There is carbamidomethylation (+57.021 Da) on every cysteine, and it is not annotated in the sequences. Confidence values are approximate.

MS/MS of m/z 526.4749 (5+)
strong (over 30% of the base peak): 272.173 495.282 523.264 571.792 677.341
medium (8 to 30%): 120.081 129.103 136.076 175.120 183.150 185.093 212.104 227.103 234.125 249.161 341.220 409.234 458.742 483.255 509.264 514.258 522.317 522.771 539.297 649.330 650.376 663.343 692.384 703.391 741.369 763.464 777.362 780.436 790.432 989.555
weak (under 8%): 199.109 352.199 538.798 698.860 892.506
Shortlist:
#1 RSQPYRGAEPPGGAGASPELQLHPR (secure, 99%)
Mods: none
Share of listed intensity explained: 67%
Precursor neutral mass: 2627.338 Da
Order not shown by the fragments: R1-A8, P11-G13, A14-G15
Marked peaks:
523.264 b9(2+)
272.173 y2
571.792 b10(2+)
677.341 b13(2+)
495.282 y8(2+)
763.464 y6
650.376 y5
409.234 y3
989.555 y8
175.120 y1
741.369 b15(2+)
227.103 internal-EP
522.317 y4
212.104 internal-PGG
458.742 b8(2+)
514.258 b9-H2O(2+)
185.093 internal-SP
136.076 Imm-Y
199.109 internal-EP-CO
538.798 y9(2+)
892.506 y7

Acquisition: The sample was obtained from Homo sapiens. The protein sample was treated with trypsin for digestion. Fragmentation mode: HCD.